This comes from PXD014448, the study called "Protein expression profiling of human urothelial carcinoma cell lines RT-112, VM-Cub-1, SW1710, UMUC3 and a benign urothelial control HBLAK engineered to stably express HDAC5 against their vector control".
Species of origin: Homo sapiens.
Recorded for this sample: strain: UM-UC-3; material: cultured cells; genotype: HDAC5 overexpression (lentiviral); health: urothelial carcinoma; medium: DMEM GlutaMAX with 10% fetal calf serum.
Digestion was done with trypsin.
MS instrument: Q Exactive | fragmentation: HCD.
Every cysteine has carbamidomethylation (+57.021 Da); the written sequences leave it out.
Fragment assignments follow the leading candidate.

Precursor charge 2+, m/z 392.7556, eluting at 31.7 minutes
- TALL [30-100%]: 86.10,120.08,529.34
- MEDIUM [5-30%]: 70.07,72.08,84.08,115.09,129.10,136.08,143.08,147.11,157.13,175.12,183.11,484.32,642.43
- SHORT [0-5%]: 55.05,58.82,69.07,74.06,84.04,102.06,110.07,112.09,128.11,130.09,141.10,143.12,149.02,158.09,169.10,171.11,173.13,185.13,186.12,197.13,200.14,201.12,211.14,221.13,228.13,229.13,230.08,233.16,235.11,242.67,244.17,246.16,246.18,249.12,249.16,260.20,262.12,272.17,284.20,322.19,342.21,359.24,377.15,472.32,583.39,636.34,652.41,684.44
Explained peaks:
175.12	y1 +R
246.16	y2 +A
359.24	y3 +L
472.32	y4 +L
529.34	y5 +G
642.43	y6 +I
143.08	b2 +AA
158.09	y1-NH3
229.13	y2-NH3
342.21	y3-NH3
115.09	a2
143.12	internal IG-CO
157.13	internal AI-CO
171.11	internal IG
185.13	internal AI
284.20	internal IGL
86.10	imm(L/I)
112.09	imm(R-NH3)
ID: AAIGLLAR
Assignment confidence: 0.99
Calculated monoisotopic mass: 783.4967 Da | Precursor error: -0.0 ppm | Intensity explained: 50% | Backbone bonds with an ion: 6 of 7 | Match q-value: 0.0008 | Source protein: Adenine phosphoribosyltransferase (APRT, P07741) | Position in protein: 41-48 | Organism: Homo sapiens